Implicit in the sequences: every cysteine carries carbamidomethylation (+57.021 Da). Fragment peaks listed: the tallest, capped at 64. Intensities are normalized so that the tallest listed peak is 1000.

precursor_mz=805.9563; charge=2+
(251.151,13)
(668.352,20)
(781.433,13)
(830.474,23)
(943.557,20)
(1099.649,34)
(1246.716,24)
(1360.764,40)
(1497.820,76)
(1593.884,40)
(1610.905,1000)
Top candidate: IHNFGVIQEK(+86.04)LAR (more likely than not, 80%)
Observed mass: 1609.898 Da
Annotated peaks: 251.151 b(2); 668.352 b(6); 781.433 b(7); 830.474 y(6); 943.557 y(7); 1099.649 y(9); 1246.716 y(10); 1360.764 y(11); 1497.820 y(12); 1610.905 parent

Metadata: Sample: Mus musculus. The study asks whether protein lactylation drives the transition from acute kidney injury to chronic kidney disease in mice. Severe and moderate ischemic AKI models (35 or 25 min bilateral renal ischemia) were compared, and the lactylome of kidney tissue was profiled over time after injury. Conditions of this sample: material: kidney. Proteins were proteolysed with trypsin. The peptides were measured on timsTOF Pro. Processing: isotope clusters collapsed and converted to charge 1; other peaks left as measured.